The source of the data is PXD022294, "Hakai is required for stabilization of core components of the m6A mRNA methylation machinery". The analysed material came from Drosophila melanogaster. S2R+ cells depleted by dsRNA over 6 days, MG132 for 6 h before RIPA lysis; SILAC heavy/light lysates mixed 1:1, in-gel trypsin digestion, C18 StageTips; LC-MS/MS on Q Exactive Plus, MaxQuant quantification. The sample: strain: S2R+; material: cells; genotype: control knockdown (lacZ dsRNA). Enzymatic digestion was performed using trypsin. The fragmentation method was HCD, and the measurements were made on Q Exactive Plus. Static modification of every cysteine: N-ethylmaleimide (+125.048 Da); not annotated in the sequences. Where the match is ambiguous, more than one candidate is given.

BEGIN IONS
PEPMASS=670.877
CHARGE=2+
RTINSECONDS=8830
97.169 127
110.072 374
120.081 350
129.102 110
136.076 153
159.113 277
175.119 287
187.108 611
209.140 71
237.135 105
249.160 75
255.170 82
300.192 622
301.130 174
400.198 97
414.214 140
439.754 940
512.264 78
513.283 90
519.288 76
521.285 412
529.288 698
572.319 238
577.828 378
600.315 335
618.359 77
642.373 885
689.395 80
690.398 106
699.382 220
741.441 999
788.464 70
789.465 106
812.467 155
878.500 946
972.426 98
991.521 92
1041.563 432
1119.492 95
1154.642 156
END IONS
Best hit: SVLYHVLPAWR, high
Molecular formula: C65H97N17O14 | Matched intensity: 86% | Backbone bonds with an ion: 7 of 10 | From protein: ER membrane protein complex subunit 1 (EMC1, Q9VHY6) | Organism: Drosophila melanogaster | Order not shown by the fragments: S1-V2, P8-W10
Fragment matches: {"175.119": "y1", "529.288": "y4", "642.373": "y5", "741.441": "y6", "878.500": "y7", "439.754": "y7²⁺", "1041.563": "y8", "521.285": "y8²⁺", "1154.642": "y9", "577.828": "y9²⁺", "187.108": "b2", "300.192": "b3", "600.315": "b5", "699.382": "b6", "812.467": "b7", "512.264": "y4-NH3", "159.113": "a2", "572.319": "a5", "209.140": "HV-CO internal", "237.135": "HV internal", "301.130": "YH internal", "400.198": "YHV internal", "414.214": "LYH internal", "513.283": "VLYH internal", "110.072": "H immonium", "136.076": "Y immonium"}